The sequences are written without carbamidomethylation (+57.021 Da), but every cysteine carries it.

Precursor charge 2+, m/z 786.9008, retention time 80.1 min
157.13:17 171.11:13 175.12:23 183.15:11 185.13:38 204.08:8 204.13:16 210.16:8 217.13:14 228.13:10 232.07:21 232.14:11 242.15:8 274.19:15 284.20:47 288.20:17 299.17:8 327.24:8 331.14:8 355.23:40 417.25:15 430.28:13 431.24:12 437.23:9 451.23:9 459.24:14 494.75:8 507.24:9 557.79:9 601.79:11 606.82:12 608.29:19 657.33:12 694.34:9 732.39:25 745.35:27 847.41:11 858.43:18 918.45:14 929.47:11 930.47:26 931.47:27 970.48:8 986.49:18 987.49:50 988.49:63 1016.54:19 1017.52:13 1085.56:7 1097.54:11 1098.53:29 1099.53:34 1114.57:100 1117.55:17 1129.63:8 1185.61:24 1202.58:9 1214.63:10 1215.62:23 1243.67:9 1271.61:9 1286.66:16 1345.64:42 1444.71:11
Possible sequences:
1. KVCAPVADISDELR - 90%
Modified residues: only the fixed ones | Mass error: -6.8 ppm | Share of listed intensity explained: 30% | Bond coverage: 11 of 13 | Species: Ruegeria pomeroyi
Ions assigned:
* 175.12 = y1
* 210.16 = b2-H2O
* 288.20 = y2
* 331.14 = int. VCA
* 417.25 = y3
* 431.24 = a4
* 459.24 = b4
* 557.79 = y10^2+
* 732.39 = y6
* 847.41 = y7
* 918.45 = y8
* 1017.52 = y9
* 1097.54 = y10-NH3
* 1114.57 = y10
* 1185.61 = y11
* 1345.64 = y12
* 1444.71 = y13
Likely co-fragmented peptide: DKRGEAPFSVDANLLHTSSEGK, 3+, precursor 786.73. Ions: y2 204.13, y5 507.24, y6 608.29, b6 657.33, y7 745.35, y8 858.43, y10 1085.56, b11 1202.58

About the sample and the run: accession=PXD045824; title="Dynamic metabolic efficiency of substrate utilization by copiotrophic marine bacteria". The study covers Alteromonas macleodii and Ruegeria pomeroyi DSS-3. Sample details: strain: DSS-3; material: cells; medium: acetate. The enzyme used for digestion was trypsin. Tandem mass spectra were obtained on Orbitrap Fusion.